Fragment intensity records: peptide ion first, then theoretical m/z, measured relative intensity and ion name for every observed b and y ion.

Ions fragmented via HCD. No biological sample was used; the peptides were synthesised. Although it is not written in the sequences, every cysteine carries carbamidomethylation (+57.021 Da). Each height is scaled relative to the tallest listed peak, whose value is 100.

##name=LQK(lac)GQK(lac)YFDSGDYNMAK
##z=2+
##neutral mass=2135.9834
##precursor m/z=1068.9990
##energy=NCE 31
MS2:
147.113 [17] <y1>
218.150 [28] <y2>
242.150 [62] <b2>
349.190 [28] <y3>
442.266 [100] <b3>
463.233 [25] <y4>
499.287 [15] <b4>
626.297 [29] <y5>
627.346 [20] <b5>
741.324 [8] <y6>
755.830 [1] <y12^2+>
756.354 [1] <b12^2+>
798.345 [25] <y7>
819.859 [5] <y13^2+>
827.462 [22] <b6>
837.886 [4] <b13^2+>
885.377 [42] <y8>
948.428 [24] <y15^2+>
960.428 [3] <b15^2+>
990.525 [9] <b7>
995.946 [1] <b16^2+>
1000.404 [44] <y9>
1012.457 [9] <y16^2+>
1137.594 [8] <b8>
1147.472 [76] <y10>
1252.621 [1] <b9>
1310.536 [68] <y11>
1339.653 [1] <b10>
1510.652 [36] <y12>
1638.710 [4] <y13>
1695.732 [39] <y14>
1788.807 [1] <b14>
1895.848 [11] <y15>

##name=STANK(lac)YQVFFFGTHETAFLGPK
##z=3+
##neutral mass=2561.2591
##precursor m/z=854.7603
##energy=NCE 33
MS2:
147.113 [11] <y1>
189.087 [42] <b2>
244.166 [42] <y2>
260.124 [11] <b3>
301.187 [65] <y3>
369.177 [13] <b6^2+>
374.167 [33] <b4>
414.271 [22] <y4>
433.206 [9] <b7^2+>
500.267 [27] <y9^2+>
550.790 [8] <y10^2+>
556.275 [8] <b9^2+>
561.340 [19] <y5>
574.283 [41] <b5>
579.301 [23] <y11^2+>
632.377 [15] <y6>
652.835 [40] <y12^2+>
726.370 [48] <y13^2+>
733.424 [41] <y7>
737.346 [9] <b6>
782.378 [3] <b13^2+>
799.904 [71] <y14^2+>
849.438 [47] <y15^2+>
862.467 [41] <y8>
913.467 [32] <y16^2+>
915.428 [6] <b15^2+>
964.473 [5] <b8>
994.999 [41] <y17^2+>
999.526 [48] <y9>
1095.057 [8] <y18^2+>
1100.573 [28] <y10>
1152.078 [4] <y19^2+>
1157.595 [100] <y11>
1304.663 [80] <y12>
1451.732 [56] <y13>
1462.700 [3] <b12>
1598.800 [52] <y14>
1697.869 [20] <y15>
1825.927 [5] <y16>

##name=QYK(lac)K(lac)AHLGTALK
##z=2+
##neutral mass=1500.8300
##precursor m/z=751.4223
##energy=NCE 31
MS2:
147.113 [100] <y1>
260.197 [30] <y2>
292.129 [24] <b2>
331.234 [26] <y3>
370.227 [4] <y7^2+>
432.282 [14] <y4>
450.732 [1] <b6^2+>
489.303 [70] <y5>
492.245 [66] <b3>
505.803 [22] <y9^2+>
507.274 [3] <b7^2+>
586.309 [4] <b9^2+>
602.387 [39] <y6>
605.861 [40] <y10^2+>
621.828 [3] <b10^2+>
678.370 [5] <b11^2+>
687.393 [42] <y11^2+>
692.361 [28] <b4>
739.446 [68] <y7>
810.483 [82] <y8>
900.457 [16] <b6>
1010.599 [70] <y9>
1013.541 [14] <b7>
1070.563 [3] <b8>
1210.715 [42] <y10>
1355.732 [9] <b11>
1373.779 [7] <y11>

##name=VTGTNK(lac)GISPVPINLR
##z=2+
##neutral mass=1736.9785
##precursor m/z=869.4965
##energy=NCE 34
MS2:
175.119 [19] <y1>
201.123 [10] <b2>
258.145 [7] <b3>
288.203 [6] <y2>
359.193 [2] <b4>
402.246 [8] <y3>
473.235 [12] <b5>
515.330 [2] <y4>
612.383 [67] <y5>
673.352 [6] <b6>
711.451 [3] <y6>
730.373 [4] <b7>
808.504 [60] <y7>
843.457 [2] <b8>
895.536 [100] <y8>
930.489 [1] <b9>
1008.620 [20] <y9>
1065.641 [85] <y10>
1265.758 [17] <y11>
1379.801 [10] <y12>
1480.848 [1] <y13>
1537.870 [4] <y14>

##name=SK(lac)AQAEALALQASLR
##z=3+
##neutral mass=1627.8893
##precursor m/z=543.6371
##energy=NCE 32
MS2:
175.119 [70] <y1>
180.100 [15] <b3^2+>
244.129 [42] <b4^2+>
279.648 [15] <b5^2+>
288.155 [13] <b2>
288.203 [15] <y2>
344.169 [16] <b6^2+>
344.211 [14] <y6^2+>
359.193 [47] <b3>
375.235 [20] <y3>
379.688 [16] <b7^2+>
436.230 [21] <b8^2+>
446.272 [75] <y4>
471.748 [3] <b9^2+>
487.251 [52] <b4>
536.311 [2] <y10^2+>
558.288 [40] <b5>
574.331 [100] <y5>
627.838 [3] <b12^2+>
671.378 [2] <y13^2+>
687.331 [20] <b6>
687.415 [54] <y6>
758.368 [34] <b7>
758.452 [68] <y7>
871.452 [6] <b8>
871.536 [14] <y8>
942.489 [14] <b9>
942.573 [11] <y9>
1055.573 [1] <b10>

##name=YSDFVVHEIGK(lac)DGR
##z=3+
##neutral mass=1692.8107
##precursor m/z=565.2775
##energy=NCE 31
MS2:
174.087 [7] <y3^2+>
175.119 [100] <y1>
232.140 [71] <y2>
251.103 [47] <b2>
347.167 [14] <y3>
359.198 [7] <y6^2+>
366.130 [16] <b3>
492.249 [46] <y8^2+>
513.198 [4] <b4>
541.783 [29] <y9^2+>
547.283 [14] <y4>
591.317 [15] <y10^2+>
604.305 [51] <y5>
612.266 [2] <b5>
664.852 [11] <y11^2+>
717.389 [46] <y6>
765.881 [29] <y13^2+>
846.432 [46] <y7>
848.394 [1] <b7>
983.490 [72] <y8>
1082.559 [24] <y9>

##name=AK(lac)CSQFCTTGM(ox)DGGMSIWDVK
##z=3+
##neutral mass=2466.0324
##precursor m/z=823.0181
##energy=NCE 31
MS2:
147.113 [55] <y1>
246.181 [66] <y2>
272.160 [100] <b2>
361.208 [45] <y3>
374.205 [2] <y6^2+>
432.191 [10] <b3>
468.236 [1] <y8^2+>
528.218 [1] <b8^2+>
547.287 [63] <y4>
627.778 [1] <y11^2+>
660.372 [8] <y5>
738.284 [1] <b12^2+>
747.404 [41] <y6>
757.337 [13] <y14^2+>
766.794 [2] <b13^2+>
878.444 [7] <y7>
935.466 [38] <y8>
960.883 [1] <b17^2+>
974.916 [3] <y17^2+>
992.487 [47] <y9>
1107.514 [27] <y10>
1198.505 [1] <y20^2+>
1254.549 [8] <y11>
1311.571 [15] <y12>
1412.618 [11] <y13>

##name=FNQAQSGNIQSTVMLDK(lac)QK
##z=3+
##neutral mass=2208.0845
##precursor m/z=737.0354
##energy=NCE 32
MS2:
138.089 [1] <y2^2+>
147.113 [12] <y1>
262.119 [27] <b2>
275.171 [14] <y2>
352.203 [2] <y5^2+>
390.177 [27] <b3>
417.723 [5] <y6^2+>
461.214 [19] <b4>
475.287 [32] <y3>
517.781 [1] <y8^2+>
589.273 [24] <b5>
590.314 [41] <y4>
625.326 [1] <y10^2+>
676.305 [9] <b6>
681.869 [1] <y11^2+>
703.398 [45] <y5>
733.326 [3] <b7>
767.401 [1] <y13^2+>
834.439 [100] <y6>
847.369 [29] <b8>
910.465 [1] <y16^2+>
933.507 [43] <y7>
960.453 [21] <b9>
974.494 [1] <y17^2+>
1031.515 [1] <y18^2+>
1034.555 [15] <y8>
1088.512 [4] <b10>
1121.587 [39] <y9>
1175.544 [1] <b11>
1249.646 [12] <y10>
1362.730 [1] <y11>
1476.773 [1] <y12>
1619.785 [1] <b15>